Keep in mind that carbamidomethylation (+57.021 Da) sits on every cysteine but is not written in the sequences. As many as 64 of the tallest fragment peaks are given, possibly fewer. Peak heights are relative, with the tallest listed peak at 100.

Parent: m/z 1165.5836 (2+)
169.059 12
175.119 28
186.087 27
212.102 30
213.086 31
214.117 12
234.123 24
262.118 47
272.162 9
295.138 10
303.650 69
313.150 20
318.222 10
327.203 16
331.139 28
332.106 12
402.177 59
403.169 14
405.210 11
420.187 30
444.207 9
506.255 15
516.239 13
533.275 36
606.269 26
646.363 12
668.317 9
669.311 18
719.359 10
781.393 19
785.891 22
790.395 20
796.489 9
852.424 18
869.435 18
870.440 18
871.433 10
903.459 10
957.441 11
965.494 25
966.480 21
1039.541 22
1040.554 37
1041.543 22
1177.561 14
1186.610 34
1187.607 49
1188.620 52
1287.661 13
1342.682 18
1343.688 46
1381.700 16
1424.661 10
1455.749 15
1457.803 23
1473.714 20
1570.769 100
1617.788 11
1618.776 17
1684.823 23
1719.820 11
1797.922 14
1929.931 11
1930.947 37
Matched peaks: y6 at 606.269; y7 at 719.359; y8 at 790.395; y14 at 1473.714; y15 at 1570.769; y15^2+ at 785.891; y16 at 1684.823; y17 at 1797.922; b2 at 262.118; b4 at 420.187; b5 at 533.275; b6 at 646.363; b3-H2O at 331.139; b4-H2O at 402.177; b4-NH3 at 403.169; b5-NH3 at 516.239; a2 at 234.123; SAI internal at 272.162; SED internal at 332.106
Proposed peptides:
* NFSAIINPPQ(deam)ACILAIGASEDK (fair)
Neutral mass: 2329.153 Da

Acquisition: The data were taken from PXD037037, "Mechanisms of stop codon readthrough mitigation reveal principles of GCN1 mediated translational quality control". The study covers Caenorhabditis elegans and Homo sapiens. The digestion used trypsin. Spectra from Q Exactive HF, fragmentation method HCD.